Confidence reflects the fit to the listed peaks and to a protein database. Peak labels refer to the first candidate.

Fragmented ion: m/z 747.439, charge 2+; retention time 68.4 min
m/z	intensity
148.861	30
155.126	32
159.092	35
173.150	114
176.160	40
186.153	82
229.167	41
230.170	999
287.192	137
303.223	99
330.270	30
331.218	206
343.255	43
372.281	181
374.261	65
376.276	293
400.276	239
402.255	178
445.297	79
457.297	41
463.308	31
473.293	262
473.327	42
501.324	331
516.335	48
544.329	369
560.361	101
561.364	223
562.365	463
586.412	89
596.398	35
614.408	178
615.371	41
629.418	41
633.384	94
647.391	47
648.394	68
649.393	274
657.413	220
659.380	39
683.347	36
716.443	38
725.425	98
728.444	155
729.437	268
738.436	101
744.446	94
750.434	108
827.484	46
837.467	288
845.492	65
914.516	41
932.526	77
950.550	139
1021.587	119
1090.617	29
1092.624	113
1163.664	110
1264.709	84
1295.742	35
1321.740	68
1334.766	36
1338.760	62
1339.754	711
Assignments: 376.276 y1 +K[TMT6plex]; 649.393 y3 +SW; 750.434 y4 +T; 837.467 y5 +S; 950.550 y6 +I; 1021.587 y7 +A; 1092.624 y8 +A; 1163.664 y9 +A; 331.218 b1 +[TMT6plex]-T; 402.255 b2 +A; 473.293 b3 +A; 544.329 b4 +A; 657.413 b5 +I; 744.446 b6 +S; 845.492 b7 +T; 932.526 b8 +S; 827.484 b7-H2O; 914.516 b8-H2O; 303.223 a1; 374.261 a2; 445.297 a3; 516.335 a4; 629.418 a5; 716.443 a6; 738.436 parent-H2O^2; 159.092 immonium W; 230.170 cleaved tag
Putative peptide: [TMT6plex]-TAAAISTSWK[TMT6plex]
Estimated probability: 99%
Other contenders: none
Modified residues: a TMT 6/10/11-plex tag on the N-terminus and a TMT 6/10/11-plex tag on K10; Formula: C62[13C]8H114N14[15N]2O19; Backbone bonds with an ion: 9 of 9; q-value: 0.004; Neutral mass: 1492.863 Da

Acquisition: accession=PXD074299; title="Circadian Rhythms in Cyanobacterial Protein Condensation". The biological source of the sample is Synechococcus elongatus PCC 7942 = FACHB-805. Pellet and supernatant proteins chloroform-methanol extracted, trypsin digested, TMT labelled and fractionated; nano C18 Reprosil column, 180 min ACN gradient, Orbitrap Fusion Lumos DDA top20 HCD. Sample details: strain: PCC 7942; time: dusk; extract: soluble supernatant fraction. Peptides were produced with trypsin as the protease. How were the spectra acquired? On Orbitrap Fusion Lumos, using HCD.